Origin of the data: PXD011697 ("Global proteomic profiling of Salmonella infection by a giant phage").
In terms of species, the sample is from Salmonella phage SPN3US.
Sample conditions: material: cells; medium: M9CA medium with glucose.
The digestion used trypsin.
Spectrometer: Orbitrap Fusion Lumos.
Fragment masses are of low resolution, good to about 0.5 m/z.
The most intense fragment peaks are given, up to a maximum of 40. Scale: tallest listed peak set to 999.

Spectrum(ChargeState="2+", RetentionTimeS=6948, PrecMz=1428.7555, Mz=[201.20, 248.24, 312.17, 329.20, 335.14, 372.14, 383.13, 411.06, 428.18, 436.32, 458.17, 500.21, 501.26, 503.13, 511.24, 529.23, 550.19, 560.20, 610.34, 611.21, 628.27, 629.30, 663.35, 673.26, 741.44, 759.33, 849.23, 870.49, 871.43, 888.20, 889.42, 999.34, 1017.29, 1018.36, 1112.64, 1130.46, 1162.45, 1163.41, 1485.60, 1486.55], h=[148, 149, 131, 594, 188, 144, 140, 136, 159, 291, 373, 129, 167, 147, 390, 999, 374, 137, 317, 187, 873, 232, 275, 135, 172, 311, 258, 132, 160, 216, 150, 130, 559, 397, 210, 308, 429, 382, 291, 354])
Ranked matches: {"SLQEAVMEEIIKPILPSEWLNTSTK": "secure"}
Modifications: none
Elemental formula: C128H210N30O41S
Theoretical neutral mass: 2855.4990 Da
Precursor error: -0.9 ppm
Matched intensity: 80%
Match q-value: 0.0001
Observed mass: 2855.496 Da
Order not shown by the fragments: S1-L2, I11-K12, P13-L15, P16-E18, T24-K25
Peak assignments: y2 (248.24) | y3 (335.14) | y4 (436.32) | y5 (550.19) | y6 (663.35) | y7 (849.23) | y10 (1162.45) | y13 (1485.60) | b2 (201.20) | b3 (329.20) | b4 (458.17) | b5 (529.23) | b6 (628.27) | b7 (759.33) | b9 (1017.29) | b10 (1130.46) | b3-NH3 (312.17) | b5-H2O (511.24) | b6-H2O (610.34) | b7-H2O (741.44) | b8-H2O (870.49) | b8-NH3 (871.43) | b9-H2O (999.34) | a5 (501.26) | b6 13C (629.30) | b9 13C (1018.36) | y10 13C (1163.41)